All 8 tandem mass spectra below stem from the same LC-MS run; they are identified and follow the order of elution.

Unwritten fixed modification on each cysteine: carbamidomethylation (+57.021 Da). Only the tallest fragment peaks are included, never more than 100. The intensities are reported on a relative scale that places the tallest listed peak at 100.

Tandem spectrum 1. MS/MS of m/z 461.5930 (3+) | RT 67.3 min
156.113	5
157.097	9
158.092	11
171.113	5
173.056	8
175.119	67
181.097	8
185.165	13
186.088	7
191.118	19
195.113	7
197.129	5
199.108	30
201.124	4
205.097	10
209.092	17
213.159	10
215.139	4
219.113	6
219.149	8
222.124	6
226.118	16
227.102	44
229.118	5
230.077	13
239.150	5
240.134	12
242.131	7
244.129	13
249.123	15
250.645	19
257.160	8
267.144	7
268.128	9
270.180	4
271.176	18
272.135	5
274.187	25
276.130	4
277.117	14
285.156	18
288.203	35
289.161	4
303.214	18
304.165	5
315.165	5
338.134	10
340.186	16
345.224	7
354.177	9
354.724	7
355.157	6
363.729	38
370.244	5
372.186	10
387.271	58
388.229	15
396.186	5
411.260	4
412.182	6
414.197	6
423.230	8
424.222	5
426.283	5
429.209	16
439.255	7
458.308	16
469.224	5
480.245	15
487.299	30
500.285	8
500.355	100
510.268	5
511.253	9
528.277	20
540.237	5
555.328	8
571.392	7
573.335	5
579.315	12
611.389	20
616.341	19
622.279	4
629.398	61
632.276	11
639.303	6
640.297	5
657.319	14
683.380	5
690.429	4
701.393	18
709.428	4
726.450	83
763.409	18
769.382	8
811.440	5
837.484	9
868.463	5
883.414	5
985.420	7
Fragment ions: y1 +R 175.12; y2 +I 288.20; y3 +V 387.27; y4 +L 500.36; y5 +E 629.40; y6 +P 726.45; y6^2+ 363.73; b2 +DK 244.13; b3 +Q 372.19; b4 +G 429.21; b5 +V 528.28; b6 +E 657.32; b8 +PE 883.41; y1-NH3 158.09; y2-NH3 271.18; y3-NH3 370.24; y5-H2O 611.39; y6-NH3 709.43; y6-H2O^2+ 354.72; y7-H2O 837.48; b2-H2O 226.12; b2-NH3 227.10; b3-H2O 354.18; b3-NH3 355.16; b4-NH3 412.18; b5-H2O 510.27; b5-NH3 511.25; b6-H2O 639.30; b6-NH3 640.30; a5 500.29; internal-LV-CO 185.17; internal-QG 186.09; internal-VE-CO 201.12; internal-LV 213.16; internal-VE 229.12; internal-KQ 257.16; internal-QGV 285.16; internal-PEL 340.19; internal-QGVE 414.20; internal-PELV 439.26
Potential peptides: {"DKQGVEPELVIR": "99%"}
Modifications: none
Formula: C60H103N17O20
Precursor mass error: +0.5 ppm
Bond coverage: 10 of 11
Measured neutral mass: 1381.757 Da
Likely co-fragmented peptide: GVFEVVNR (2+), giving b2 157.10; y2 289.16; b3 304.17; y3 388.23; y4 487.30; y5 616.34; y6 763.41

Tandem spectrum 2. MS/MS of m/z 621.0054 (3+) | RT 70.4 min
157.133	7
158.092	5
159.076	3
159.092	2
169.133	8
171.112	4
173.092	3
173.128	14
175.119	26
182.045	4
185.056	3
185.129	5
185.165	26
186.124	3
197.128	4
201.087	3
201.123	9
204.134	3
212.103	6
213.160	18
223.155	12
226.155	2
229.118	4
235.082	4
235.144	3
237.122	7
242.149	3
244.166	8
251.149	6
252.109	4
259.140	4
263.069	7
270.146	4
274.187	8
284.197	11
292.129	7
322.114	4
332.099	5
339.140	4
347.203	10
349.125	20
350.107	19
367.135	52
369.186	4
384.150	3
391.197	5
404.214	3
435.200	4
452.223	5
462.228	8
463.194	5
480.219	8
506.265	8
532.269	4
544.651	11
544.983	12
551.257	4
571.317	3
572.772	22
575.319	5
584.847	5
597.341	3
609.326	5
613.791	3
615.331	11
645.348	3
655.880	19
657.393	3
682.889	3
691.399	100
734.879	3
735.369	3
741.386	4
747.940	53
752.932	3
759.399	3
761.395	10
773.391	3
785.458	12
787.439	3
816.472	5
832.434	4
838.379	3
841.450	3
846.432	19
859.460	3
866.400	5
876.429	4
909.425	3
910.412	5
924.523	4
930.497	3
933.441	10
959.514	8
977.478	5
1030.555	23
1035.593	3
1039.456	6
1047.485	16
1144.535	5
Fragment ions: y1 +R 175.12; y3 +AT 347.20; y7 785.46; y11^2+ 584.85; y13^2+ +AA 655.88; y14^2+ +A 691.40; y15^2+ +I 747.94; y16^2+ +H 816.47; y16^3+ 544.65; b3 +DNH 367.14; b4 +I 480.22; b5 +A 551.26; y1-NH3 158.09; y2-NH3 259.14; y5-H2O 571.32; y8-NH3 924.52; y14-NH3^2+ 682.89; b3-H2O 349.13; b3-NH3 350.11; b4-NH3 463.19; b10-NH3^2+ 452.22; a3 339.14; prec-NH3^3+ 615.33; internal-IA-CO 157.13; internal-PV-CO 169.13; internal-GI 171.11; internal-AT 173.09; internal-IA 185.13; internal-VL-CO 185.17; internal-PV 197.13; internal-EA 201.09; internal-VL 213.16; internal-HI-CO 223.16; internal-HI 251.15; internal-NH 252.11; y16^3+ M+1 544.98
Potential peptides: {"DNHIAAAGGIRPVLEATR": "90%"}
Modifications: none
Formula: C79H133N27O25
Precursor mass error: -1.2 ppm
Bond coverage: 8 of 17
Measured neutral mass: 1859.994 Da

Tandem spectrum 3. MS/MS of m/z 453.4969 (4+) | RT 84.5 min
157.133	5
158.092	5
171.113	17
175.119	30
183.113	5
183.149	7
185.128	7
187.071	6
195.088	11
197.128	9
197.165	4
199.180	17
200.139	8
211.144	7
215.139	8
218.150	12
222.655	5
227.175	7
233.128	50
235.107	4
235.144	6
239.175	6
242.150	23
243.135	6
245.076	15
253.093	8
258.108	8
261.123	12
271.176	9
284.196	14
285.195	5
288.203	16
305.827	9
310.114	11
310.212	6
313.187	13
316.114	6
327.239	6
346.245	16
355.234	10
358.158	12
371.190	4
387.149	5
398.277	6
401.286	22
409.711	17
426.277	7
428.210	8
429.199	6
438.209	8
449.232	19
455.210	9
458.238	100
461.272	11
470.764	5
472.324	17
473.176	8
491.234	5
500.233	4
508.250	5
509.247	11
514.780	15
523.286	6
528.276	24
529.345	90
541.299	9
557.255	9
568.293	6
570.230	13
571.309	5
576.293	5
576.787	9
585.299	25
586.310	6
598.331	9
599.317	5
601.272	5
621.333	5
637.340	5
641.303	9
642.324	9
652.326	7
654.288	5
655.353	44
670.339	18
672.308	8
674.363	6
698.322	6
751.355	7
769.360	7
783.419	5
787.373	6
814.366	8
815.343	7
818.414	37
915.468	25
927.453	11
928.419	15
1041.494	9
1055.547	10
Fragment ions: y2 +AK 218.15; y3 +K 346.25; y4 +D 461.27; y5 +H 598.33; y6 +G 655.35; y7 +Y 818.41; y7^2+ 409.71; y8 +P 915.47; y8^2+ 458.24; y8^3+ 305.83; y9^2+ +L 514.78; b2 +LG 171.11; b3 +I 284.20; b4 +A 355.23; b6 +AD 541.30; b7 +E 670.34; b8 +L 783.42; y2-H2O 200.14; y6-H2O 637.34; b6-H2O 523.29; b7-H2O 652.33; a4 327.24; internal-GIA 242.15; internal-AAD 258.11; internal-GHD 310.11; internal-GIAA 313.19; internal-ADE 316.11; internal-DEL 358.16; internal-IAAD 371.19; internal-AADE 387.15; internal-ADEL 429.20; internal-GHDK 438.21; internal-YGHD 473.18; internal-PYGHD 570.23; internal-PYGHDK 698.32
Potential peptides: {"LGIAADELLPYGHDKAK": "99%"}
Modifications: none
Formula: C82H131N21O25
Precursor mass error: -2.2 ppm
Bond coverage: 13 of 16
Measured neutral mass: 1809.958 Da
Likely co-fragmented peptide: KLLDRGEAGDNIGALLR (4+), giving y1 175.12; y2 288.20; y3 401.29; y4 472.32; y5 529.35; b10 1055.55

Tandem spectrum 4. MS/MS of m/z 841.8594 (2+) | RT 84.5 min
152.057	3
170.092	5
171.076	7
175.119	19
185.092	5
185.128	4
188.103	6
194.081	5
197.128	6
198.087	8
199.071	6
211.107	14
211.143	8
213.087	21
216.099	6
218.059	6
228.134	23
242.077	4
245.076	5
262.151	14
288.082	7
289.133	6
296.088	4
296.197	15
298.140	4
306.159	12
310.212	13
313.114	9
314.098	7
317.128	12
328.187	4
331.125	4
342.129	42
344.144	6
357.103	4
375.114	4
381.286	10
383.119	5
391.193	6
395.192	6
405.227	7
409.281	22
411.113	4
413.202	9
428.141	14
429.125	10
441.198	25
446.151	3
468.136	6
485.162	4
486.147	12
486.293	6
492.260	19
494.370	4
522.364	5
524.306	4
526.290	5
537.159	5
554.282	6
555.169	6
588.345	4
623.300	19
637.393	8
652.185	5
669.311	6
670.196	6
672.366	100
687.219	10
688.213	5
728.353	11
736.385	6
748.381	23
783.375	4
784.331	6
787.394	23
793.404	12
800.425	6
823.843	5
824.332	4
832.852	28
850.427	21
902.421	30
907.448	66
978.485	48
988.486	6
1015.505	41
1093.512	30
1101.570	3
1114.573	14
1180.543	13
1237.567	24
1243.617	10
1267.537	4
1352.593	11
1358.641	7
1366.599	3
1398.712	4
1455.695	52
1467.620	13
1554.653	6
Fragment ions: y1 +R 175.12; y2 +M 306.16; y3 +V 405.23; y4 +S 492.26; y5 +M 623.30; y6 +L 736.39; y7 +G 793.40; y8 +G 850.43; y9 +G 907.45; y10 +A 978.49; y11 +D 1093.51; y12 +S 1180.54; y13 +G 1237.57; y14 +D 1352.59; y15 +D 1467.62; y16 +S 1554.65; b2 +QS 216.10; b3 +D 331.13; b4 +D 446.15; y2-NH3 289.13; b2-H2O 198.09; b2-NH3 199.07; b3-H2O 313.11; b3-NH3 314.10; b4-H2O 428.14; b4-NH3 429.13; b5-H2O 485.16; b5-NH3 486.15; b7-H2O 687.22; a2 188.10; prec-H2O^2+ 832.85; internal-GGL 228.13; internal-DDG 288.08; internal-SDDG 375.11
Potential peptides: {"QSDDGSDAGGGLMSVMR": "99%"}
Modifications: none
Formula: C64H107N21O28S2
Precursor mass error: +0.4 ppm
Bond coverage: 16 of 16
Measured neutral mass: 1681.704 Da
Likely co-fragmented peptide: SVPPAELGMPDQALTR (2+), giving y5 588.35; y7 800.43; y9 988.49; y10 1101.57; y13 1398.71

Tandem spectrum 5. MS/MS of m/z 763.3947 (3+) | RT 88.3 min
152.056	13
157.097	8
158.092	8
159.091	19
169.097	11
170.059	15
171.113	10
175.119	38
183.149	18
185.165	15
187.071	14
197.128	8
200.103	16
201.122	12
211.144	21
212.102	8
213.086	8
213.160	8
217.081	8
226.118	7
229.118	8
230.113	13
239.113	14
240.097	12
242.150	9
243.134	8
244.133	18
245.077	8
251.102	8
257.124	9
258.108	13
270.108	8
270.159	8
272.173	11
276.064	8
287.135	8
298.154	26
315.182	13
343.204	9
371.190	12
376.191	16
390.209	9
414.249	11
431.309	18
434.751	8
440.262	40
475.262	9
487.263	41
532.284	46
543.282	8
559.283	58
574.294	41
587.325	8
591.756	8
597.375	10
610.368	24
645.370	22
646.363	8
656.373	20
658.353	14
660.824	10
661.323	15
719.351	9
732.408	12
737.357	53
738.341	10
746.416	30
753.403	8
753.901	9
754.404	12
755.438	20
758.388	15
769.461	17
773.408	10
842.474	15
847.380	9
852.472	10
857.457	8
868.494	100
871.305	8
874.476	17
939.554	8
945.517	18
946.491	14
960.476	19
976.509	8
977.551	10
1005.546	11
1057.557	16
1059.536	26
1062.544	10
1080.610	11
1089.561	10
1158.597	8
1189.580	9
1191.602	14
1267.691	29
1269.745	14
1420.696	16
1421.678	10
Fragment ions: y1 +R 175.12; y5 559.28; y6 +V 658.35; y8 +PL 868.49; y8^2+ 434.75; b6 656.37; b7 +V 755.44; b8 +S 842.47; b9 +Y 1005.55; b10 +G 1062.54; b11 +E 1191.60; b13 +TQ 1420.70; b20^2+ 1057.56; y1-NH3 158.09; y2-NH3 287.14; y7-NH3 754.40; y14-H2O^2+ 758.39; y16-H2O^2+ 857.46
Potential peptides: {"SRLEAVVSYGETQPLVPTGER": "90%"}
Modifications: none
Formula: C99H162N28O34
Precursor mass error: -8.1 ppm
Bond coverage: 10 of 20
Measured neutral mass: 2287.162 Da

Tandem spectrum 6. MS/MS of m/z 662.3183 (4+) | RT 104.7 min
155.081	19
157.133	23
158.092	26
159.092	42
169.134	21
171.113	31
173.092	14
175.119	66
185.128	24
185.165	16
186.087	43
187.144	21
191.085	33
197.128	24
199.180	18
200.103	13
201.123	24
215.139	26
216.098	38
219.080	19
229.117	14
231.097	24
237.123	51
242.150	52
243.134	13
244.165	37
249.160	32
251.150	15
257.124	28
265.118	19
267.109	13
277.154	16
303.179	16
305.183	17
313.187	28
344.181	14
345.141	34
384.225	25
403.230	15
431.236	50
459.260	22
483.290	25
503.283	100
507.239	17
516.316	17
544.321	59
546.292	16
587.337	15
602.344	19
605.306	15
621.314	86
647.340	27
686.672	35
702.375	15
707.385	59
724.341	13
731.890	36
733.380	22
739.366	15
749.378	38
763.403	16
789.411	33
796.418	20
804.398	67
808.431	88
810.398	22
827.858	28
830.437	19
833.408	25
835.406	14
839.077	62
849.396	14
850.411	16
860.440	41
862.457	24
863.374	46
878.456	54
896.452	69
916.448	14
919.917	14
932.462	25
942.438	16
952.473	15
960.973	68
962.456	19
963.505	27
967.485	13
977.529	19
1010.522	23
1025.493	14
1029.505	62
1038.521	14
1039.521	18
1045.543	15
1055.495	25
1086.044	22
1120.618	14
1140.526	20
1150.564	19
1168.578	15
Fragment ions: y1 +R 175.12; y2 +Q 303.18; y3 +Q 431.24; y4 +L 544.32; y5 +Y 707.39; y6 +T 808.43; y9 +QAI 1120.62; y12^2+ +ARD 731.89; y13^2+ +E 796.42; y15^2+ +AE 896.45; y16^2+ +E 960.97; y17^2+ +H 1029.51; y17^3+ 686.67; y18^2+ +L 1086.04; y19^2+ +E 1150.56; y21^3+ +SQ 839.08; b2 +MS 219.08; b14^2+ 827.86; b15^2+ +A 863.37; b16^2+ +I 919.92; y1-NH3 158.09; a2 191.09; internal-QAI 313.19; internal-SQE 345.14
Potential peptides: {"MSQELHEAEEARDQAITYLQQR": "99%"}
Modifications: none
Formula: C110H176N34O40S
Precursor mass error: -2.4 ppm
Bond coverage: 18 of 21
Measured neutral mass: 2645.244 Da

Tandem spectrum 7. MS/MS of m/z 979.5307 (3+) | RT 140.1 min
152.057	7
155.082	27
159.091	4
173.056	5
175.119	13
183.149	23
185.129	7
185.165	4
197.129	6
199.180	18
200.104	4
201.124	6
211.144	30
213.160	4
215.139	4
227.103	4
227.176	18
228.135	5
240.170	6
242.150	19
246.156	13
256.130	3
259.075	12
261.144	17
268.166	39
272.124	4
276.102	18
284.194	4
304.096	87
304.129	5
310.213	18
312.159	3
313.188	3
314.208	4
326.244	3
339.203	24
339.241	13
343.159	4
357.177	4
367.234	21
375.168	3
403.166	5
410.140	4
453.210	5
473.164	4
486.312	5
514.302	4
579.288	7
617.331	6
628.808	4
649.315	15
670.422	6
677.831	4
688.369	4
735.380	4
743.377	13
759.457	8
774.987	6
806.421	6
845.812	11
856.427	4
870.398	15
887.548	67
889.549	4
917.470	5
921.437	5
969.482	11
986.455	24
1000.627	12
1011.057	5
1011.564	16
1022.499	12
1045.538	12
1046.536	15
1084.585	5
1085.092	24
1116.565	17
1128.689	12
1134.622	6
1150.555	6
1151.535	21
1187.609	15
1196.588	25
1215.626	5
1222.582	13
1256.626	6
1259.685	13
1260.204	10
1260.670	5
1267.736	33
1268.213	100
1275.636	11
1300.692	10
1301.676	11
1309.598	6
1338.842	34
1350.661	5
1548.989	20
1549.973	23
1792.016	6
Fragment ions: y7 887.55; y8 +I 1000.63; y9 +Q 1128.69; y11 +PI 1338.84; y13 +PL 1548.99; y13^2+ 774.99; y18^2+ 1011.06; y19^2+ +F 1084.59; b2 +DG 173.06; b3 +M 304.10; b4 +V 403.17; a3 276.10; a4 375.17; internal-PGI 268.17; internal-PIQ 339.20; internal-VPGI 367.23; internal-PGIVF 514.30
Potential peptides: {"DGMVPGIVFGGDNEPLPIQIPFNRLLK": "90%"}
Modifications: none
Formula: C135H214N34O37S
Precursor mass error: +2.5 ppm
Bond coverage: 10 of 26
Measured neutral mass: 2935.570 Da

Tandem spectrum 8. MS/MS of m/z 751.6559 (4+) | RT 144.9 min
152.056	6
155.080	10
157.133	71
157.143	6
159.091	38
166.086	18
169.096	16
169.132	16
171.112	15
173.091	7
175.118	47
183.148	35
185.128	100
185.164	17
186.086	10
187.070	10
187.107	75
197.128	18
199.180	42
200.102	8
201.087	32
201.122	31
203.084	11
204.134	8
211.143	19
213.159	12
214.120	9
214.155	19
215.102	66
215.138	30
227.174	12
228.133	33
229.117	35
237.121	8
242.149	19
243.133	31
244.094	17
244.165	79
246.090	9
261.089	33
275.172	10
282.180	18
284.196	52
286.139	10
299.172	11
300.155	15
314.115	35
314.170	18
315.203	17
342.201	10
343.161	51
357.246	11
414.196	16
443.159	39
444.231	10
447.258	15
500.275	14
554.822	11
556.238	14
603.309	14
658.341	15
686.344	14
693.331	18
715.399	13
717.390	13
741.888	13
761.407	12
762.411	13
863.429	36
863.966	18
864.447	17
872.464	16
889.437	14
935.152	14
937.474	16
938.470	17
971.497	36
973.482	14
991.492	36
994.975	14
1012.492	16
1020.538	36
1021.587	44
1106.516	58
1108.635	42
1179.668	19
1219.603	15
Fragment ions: y9 1021.59; y10 +S 1108.64; y10^2+ 554.82; y11 +A 1179.67; y14^2+ +NDL 761.41; y25^3+ 864.45; b2 +AL 185.13; b3 +V 284.20; b5 +ES 500.28; a2 157.13
Potential peptides: {"ALVESGADDIEVVAINDLASPETLAHLLK": "90%"}
Modifications: none
Formula: C132H219N33O46
Precursor mass error: +4.4 ppm
Bond coverage: 8 of 28
Measured neutral mass: 3002.594 Da

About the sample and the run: The study covers Alteromonas macleodii and Ruegeria pomeroyi DSS-3. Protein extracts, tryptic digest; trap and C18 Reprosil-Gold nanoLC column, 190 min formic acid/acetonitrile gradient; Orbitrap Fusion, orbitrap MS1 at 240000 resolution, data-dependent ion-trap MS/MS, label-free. Sample details: strain: DSS-3; material: cells; medium: glucose + acetate. Proteins were proteolysed with trypsin. The mass spectrometer was Orbitrap Fusion.